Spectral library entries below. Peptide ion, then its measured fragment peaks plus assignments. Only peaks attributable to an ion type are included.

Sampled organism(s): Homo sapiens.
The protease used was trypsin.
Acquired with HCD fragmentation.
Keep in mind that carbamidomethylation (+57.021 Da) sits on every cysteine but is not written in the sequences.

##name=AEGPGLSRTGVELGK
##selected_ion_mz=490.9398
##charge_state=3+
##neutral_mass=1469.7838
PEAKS
102.056  32 immonium E
127.087  15 int. GP-CO
129.103  30 y1-H2O+
130.087  18 y1-NH3+
147.114  26 y1+
155.082  28 int. GP
173.093  72 a2+
186.124  9 y2-H2O+
187.109  4 y2-NH3+
201.088  37 b2+
204.135  35 y2+
212.104  5 int. GPG
258.110  6 b3+
258.146  5 int. GLS
317.220  17 y3+
405.237  24 y12+++
424.244  3 y13+++
446.264  3 y4+
473.772  15 y9++
530.317  7 y10++
558.825  33 y11++
607.352  25 y12++
626.856  5 y13-H2O++
627.356  6 y13-H2O++ 13C
635.862  100 y13++
691.379  7 y14-H2O++
700.384  10 y14++
703.402  3 y7+
946.537  6 y9+
1116.641  3 y11+
Certainty: high, 99%

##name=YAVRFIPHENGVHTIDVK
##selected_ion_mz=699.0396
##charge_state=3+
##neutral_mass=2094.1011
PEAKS
110.071  29 immonium H
129.102  41 y1-H2O+
130.087  31 y1-NH3+
136.076  14 immonium Y
147.113  69 y1+
235.106  7 b2+
246.181  100 y2+
361.208  20 y3+
424.247  6 b7++
474.300  9 y4+
557.302  6 b9++
575.349  16 y5+
750.430  70 b6+
925.468  51 b16++
925.970  72 b16++ 13C
Certainty: high, 99%

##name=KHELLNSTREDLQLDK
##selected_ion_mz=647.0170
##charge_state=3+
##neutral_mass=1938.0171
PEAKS
102.056  5 immonium E
110.072  25 immonium H
129.103  50 y1-H2O+
130.087  22 y1-NH3+
147.113  40 y1+
262.141  19 y2+
266.162  8 b2+
375.227  7 y3+
604.318  100 y15+++
616.369  7 y5+
641.013  9 prec-H2O+++
641.339  16 prec-NH3+++
716.376  8 y12++
772.919  20 y13++
774.400  5 b13-NH3++
782.909  9 b13++
837.442  46 y14++
896.963  7 b15++
897.465  9 y15-NH3++
905.973  35 y15++
1016.533  9 y8+
Certainty: high, 99%

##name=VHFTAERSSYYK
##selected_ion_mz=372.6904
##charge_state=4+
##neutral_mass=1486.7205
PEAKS
102.056  7 immonium E
110.072  44 immonium H
120.081  39 immonium F
129.103  51 y1-H2O+
130.087  44 y1-NH3+
136.076  100 immonium Y
147.113  55 y1+
209.141  7 a2+
237.136  51 b2+
257.140  8 int. HF-CO
285.136  21 int. HF
310.177  19 y2+
384.204  20 b3+
402.210  6 y6++
457.723  9 y7-H2O++
463.560  5 y11+++
466.729  30 y7++
485.252  10 b4+
502.248  22 y8++
Certainty: high, 99%